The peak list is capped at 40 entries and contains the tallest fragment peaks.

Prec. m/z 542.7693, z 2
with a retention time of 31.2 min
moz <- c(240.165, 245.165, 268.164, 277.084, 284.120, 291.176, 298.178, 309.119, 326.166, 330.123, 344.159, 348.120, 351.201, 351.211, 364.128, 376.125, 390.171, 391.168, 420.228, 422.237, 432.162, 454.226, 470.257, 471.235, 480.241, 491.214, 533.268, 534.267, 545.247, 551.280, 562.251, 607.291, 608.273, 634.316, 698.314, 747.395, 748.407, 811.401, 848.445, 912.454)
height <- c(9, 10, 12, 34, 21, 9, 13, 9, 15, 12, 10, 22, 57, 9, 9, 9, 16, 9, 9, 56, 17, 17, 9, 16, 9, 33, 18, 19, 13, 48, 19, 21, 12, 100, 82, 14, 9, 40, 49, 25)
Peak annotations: {"int. M[+15.9949]EA": 348.120, "y3": 351.201, "y4": 422.237, "b5-CH4SO": 470.257, "int. TIM[+15.9949]E": 491.214, "y5-H2O": 533.268, "y5": 551.280, "y6-CH4SO": 634.316, "y6": 698.314, "y7": 811.401, "y8-CH4SO": 848.445, "y8": 912.454}
Shortlist:
  TATIM[+15.9949]EAFGK (99%)
PTMs: oxidation on M5
Elemental formula: C47H77N11O16S
Calculated monoisotopic mass: 1083.5270 Da
Share of listed intensity explained: 59%
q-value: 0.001
Stretches of unproven order: T1-A2, F8-K10

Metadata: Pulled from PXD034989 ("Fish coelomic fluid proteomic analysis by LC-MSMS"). Proteolytic enzyme: trypsin. Instrument | timsTOF Pro.